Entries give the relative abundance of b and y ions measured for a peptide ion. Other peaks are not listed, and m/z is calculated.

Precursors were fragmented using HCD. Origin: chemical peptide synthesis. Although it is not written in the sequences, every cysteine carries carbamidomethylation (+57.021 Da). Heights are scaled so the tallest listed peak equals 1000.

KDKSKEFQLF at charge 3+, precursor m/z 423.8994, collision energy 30
166.086 | 1000 y1
496.264 | 280 b8 2+
552.806 | 120 b9 2+
432.235 | 100 b7 2+
279.170 | 90 y2
244.129 | 70 b2
372.224 | 40 b3
587.351 | 40 b5
459.256 | 30 b4
716.394 | 30 b6
358.701 | 20 b6 2+
554.297 | 20 y4
991.521 | 20 b8
294.179 | 10 b5 2+
449.737 | 10 y7 2+

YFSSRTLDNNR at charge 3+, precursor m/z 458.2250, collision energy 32
531.768 | 1000 y9 2+
605.302 | 610 y10 2+
403.205 | 170 y3
488.252 | 50 y8 2+
518.232 | 50 y4
732.363 | 50 y6
175.119 | 40 y1
631.316 | 30 y5
311.139 | 20 b2
444.736 | 10 y7 2+

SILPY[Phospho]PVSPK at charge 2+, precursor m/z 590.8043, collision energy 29
434.204 | 1000 y7 2+
867.401 | 530 y7
490.746 | 450 y8 2+
201.123 | 300 b2
980.485 | 90 y8
527.319 | 60 y5
314.207 | 50 b3
244.166 | 30 y2
331.198 | 30 y3
770.348 | 30 y6
147.113 | 20 y1

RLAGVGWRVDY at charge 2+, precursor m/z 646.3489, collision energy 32
555.812 | 1000 b10 2+
448.764 | 170 b8 2+
1022.505 | 90 y9
1135.589 | 90 y10
497.319 | 70 b5
498.299 | 70 b9 2+
554.341 | 70 b6
182.081 | 50 y1
297.108 | 50 y2
740.420 | 50 b7
795.378 | 40 y6
951.468 | 40 y8
270.192 | 20 b2
398.251 | 10 b4

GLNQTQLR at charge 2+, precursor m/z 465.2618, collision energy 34
759.411 | 1000 y6
517.309 | 810 y4
645.368 | 340 y5
416.262 | 260 y3
175.119 | 250 y1
171.113 | 200 b2
288.203 | 140 y2
436.751 | 100 y7 2+
285.156 | 70 b3

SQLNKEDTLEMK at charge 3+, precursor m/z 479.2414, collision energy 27
610.813 | 1000 y10 2+
216.098 | 470 b2
554.271 | 370 y9 2+
278.153 | 270 y2
865.397 | 200 y7
497.250 | 170 y8 2+
621.328 | 150 y5
736.355 | 150 y6
147.113 | 120 y1
520.280 | 100 y4
407.196 | 90 y3
993.492 | 90 y8
674.842 | 40 y11 2+
329.182 | 30 b3
916.437 | 30 b8
311.167 | 20 y5 2+
1107.535 | 20 y9

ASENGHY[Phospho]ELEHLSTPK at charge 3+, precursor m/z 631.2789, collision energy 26
802.859 | 1000 y13 2+
745.837 | 692 y12 2+
674.254 | 477 b11 2+
244.166 | 462 y2
867.380 | 431 y14 2+
910.896 | 431 y15 2+
341.698 | 385 y6 2+
717.327 | 338 y11 2+
545.329 | 323 y5
682.388 | 323 y6
824.836 | 323 b14 2+
730.796 | 308 b12 2+
159.076 | 277 b2
432.245 | 262 y4
1210.441 | 215 b10
648.797 | 200 y10 2+
811.431 | 154 y7
147.113 | 139 y1
462.761 | 139 y8 2+
968.315 | 123 b8
1081.399 | 123 b9
406.219 | 108 y7 2+
774.312 | 108 b13 2+
345.213 | 92 y3
402.162 | 46 b4
596.242 | 46 b6
605.724 | 46 b10 2+
288.119 | 31 b3
873.362 | 31 b15 2+